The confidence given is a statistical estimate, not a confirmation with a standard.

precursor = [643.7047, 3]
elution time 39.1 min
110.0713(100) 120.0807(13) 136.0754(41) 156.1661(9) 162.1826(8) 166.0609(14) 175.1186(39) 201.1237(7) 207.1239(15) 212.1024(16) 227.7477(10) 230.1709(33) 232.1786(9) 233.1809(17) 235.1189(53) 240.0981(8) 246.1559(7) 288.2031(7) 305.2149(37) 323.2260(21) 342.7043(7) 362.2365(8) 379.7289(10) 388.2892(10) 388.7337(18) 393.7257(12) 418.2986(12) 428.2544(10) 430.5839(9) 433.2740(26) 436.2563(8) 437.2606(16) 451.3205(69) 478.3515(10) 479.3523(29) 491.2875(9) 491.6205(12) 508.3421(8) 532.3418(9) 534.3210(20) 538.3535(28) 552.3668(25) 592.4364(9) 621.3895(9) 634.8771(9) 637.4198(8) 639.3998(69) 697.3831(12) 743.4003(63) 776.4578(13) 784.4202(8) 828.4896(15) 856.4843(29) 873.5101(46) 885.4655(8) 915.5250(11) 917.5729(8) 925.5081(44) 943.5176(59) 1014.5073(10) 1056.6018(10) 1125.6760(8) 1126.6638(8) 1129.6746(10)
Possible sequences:
  [+304.2071]-GAVD[-18.0106]GGLSIPHSTK[+304.2071] (prob. 85%)
  something unlisted (prob. 15%)
PTMs: a TMTpro tag on the N-terminus, dehydration on D4 and a TMTpro tag on K14; Theoretical neutral mass: 1928.0977 Da; Intensity explained: 59%; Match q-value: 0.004; Protein match: Large ribosomal subunit protein uL18 (RPL5, P46777); Residues: 165-178; Taxon: Homo sapiens; Neutral mass: 1928.092 Da
Ions assigned: 110.0713 [imm(H)], 201.1237 [internal LS], 207.1239 [internal PH-CO], 235.1189 [internal PH], 305.2149 [intact tag], 362.2365 [b(1)], 379.7289 [y(4)-H2O²⁺], 388.7337 [y(4)²⁺], 428.2544 [y(5)-H2O²⁺], 433.2740 [b(2)], 437.2606 [y(5)²⁺], 451.3205 [y(1)], 532.3418 [b(3)], 552.3668 [y(2)], 621.3895 [y(3)-H2O], 639.3998 [y(3)], 743.4003 [b(6)], 776.4578 [y(4)], 828.4896 [a(7)], 856.4843 [b(7)], 873.5101 [y(5)], 915.5250 [a(8)], 925.5081 [b(8)-H2O], 943.5176 [b(8)], 1056.6018 [b(9)]

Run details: Species: Homo sapiens. The protein sample was treated with trypsin for digestion. Fragmented using HCD.